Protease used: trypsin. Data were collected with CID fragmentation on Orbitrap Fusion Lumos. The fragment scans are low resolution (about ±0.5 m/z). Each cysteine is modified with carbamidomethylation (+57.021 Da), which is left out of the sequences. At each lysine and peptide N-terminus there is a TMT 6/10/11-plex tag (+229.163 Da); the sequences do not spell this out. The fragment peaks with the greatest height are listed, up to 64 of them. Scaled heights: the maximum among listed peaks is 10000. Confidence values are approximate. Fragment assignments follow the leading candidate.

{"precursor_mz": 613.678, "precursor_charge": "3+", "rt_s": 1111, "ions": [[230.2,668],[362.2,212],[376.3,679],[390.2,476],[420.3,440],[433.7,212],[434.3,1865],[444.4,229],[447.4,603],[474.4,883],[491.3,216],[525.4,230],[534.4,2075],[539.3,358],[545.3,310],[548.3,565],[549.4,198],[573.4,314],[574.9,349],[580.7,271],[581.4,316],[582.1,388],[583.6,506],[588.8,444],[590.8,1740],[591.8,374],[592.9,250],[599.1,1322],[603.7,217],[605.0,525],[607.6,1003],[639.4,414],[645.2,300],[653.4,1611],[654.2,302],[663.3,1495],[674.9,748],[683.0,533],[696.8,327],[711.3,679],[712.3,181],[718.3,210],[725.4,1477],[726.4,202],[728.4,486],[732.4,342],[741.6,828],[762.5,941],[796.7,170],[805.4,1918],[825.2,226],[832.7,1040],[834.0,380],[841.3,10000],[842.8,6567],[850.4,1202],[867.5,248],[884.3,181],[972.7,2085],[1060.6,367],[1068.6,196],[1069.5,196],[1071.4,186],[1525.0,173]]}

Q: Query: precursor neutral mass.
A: The m/z less the proton mass (1.00728), all multiplied by 3, is 1838.012 Da.

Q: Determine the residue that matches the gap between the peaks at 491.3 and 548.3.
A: It works out to 57.0, which fits glycine (G) (residue mass 57.0).

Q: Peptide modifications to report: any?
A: Negative.

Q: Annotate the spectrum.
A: y1 = 376.3, y2 = 447.4, y3 = 534.4, y4 = 663.3, y5 = 762.5, y7 = 972.7, y10^2+ = 674.9, y11^2+ = 725.4, b1 = 390.2, b2 = 491.3, b3 = 548.3, b4 = 711.3, b5 = 867.5, b5^2+ = 434.3, b7^2+ = 539.3, b8^2+ = 588.8, b9^2+ = 653.4, b10^2+ = 696.8, b11^2+ = 732.4, b5-17 = 850.4, b7-17 = 1060.6, a1 = 362.2, p-18^3+ = 607.6, b3 M+1 = 549.4, b4 M+1 = 712.3

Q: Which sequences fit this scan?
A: CTGYRPIVESAK
Reliability: 99%

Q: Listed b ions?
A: b1, b2, b3, b4, b5, b7, b8, b9, b10 and b11.

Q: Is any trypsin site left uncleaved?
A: No site was missed.

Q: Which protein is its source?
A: Aldehyde oxidase 3 (Aox3, G3X982), residues 154 to 165.

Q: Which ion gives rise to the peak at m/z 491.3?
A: It is b2 at m/z 491.3: the first 2 residues (CT), charge 1+.